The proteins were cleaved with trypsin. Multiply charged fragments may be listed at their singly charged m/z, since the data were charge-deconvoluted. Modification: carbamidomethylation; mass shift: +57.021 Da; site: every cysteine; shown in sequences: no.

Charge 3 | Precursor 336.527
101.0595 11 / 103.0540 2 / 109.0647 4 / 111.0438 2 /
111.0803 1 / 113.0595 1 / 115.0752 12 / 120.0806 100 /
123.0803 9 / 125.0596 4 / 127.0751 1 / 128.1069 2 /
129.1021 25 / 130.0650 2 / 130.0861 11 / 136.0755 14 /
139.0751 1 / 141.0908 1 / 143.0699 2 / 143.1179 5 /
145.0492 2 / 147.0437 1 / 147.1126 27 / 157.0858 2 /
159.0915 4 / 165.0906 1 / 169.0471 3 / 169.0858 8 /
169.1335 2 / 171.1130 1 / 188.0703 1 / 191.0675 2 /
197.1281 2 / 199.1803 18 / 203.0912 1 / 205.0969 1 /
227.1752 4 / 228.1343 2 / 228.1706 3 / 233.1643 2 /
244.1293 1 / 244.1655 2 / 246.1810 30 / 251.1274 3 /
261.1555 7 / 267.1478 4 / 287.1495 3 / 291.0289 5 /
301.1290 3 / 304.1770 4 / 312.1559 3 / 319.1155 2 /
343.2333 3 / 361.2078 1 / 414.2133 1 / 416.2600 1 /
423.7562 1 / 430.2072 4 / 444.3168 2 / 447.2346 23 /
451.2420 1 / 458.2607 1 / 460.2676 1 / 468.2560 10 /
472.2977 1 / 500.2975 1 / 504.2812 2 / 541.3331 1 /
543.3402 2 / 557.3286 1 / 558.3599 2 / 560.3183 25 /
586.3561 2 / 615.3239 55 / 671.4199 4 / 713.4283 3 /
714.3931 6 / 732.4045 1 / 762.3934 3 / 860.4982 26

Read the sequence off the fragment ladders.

For the precursor at m/z 336.527 in charge state 3+, the neutral mass is 1006.559 Da.

With water plus a proton (19.018) as the starting point, the y ladder from the C-terminus reads:
y1 147.1126: +128.0948 = K
y2 246.1810: +99.0684 = V
y3 361.2078: +115.0268 = D
y5 557.3286: +196.1208 = maybe P + V; order not shown
y6 713.4283: +156.0997 = R
y7 860.4982: +147.0699 = F
Taking the last y ion from MH+ leaves 147.07 = F

b ions in order from the N-terminus, measured from a proton (1.007):
b 451.2420: +450.2347 = a stretch of undetermined residues
b 762.3934: +311.1514 = a stretch of undetermined residues
From the final b ion to the whole peptide (MH+ minus water): 227.16 = maybe K + V; order not shown

Result: FFR<gap 196.1208>DVK, incomplete where a mass is shown.

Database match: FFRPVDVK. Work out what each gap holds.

196.1208: PV, 196.121 by calculation
Peptide mass: 1006.560 Da (calculated).

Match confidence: high
Peak labels:
Imm-F 120.0806
y1-18 129.1021
y1-17 130.0861
y1 147.1126
y2-18 228.1706
y2 246.1810
a2 267.1478
int. PVD 312.1559
y3 361.2078
b3 451.2420
int. RPVD 468.2560
int. FRPV 500.2975
y5 557.3286
y6 713.4283
b6 762.3934
y7 860.4982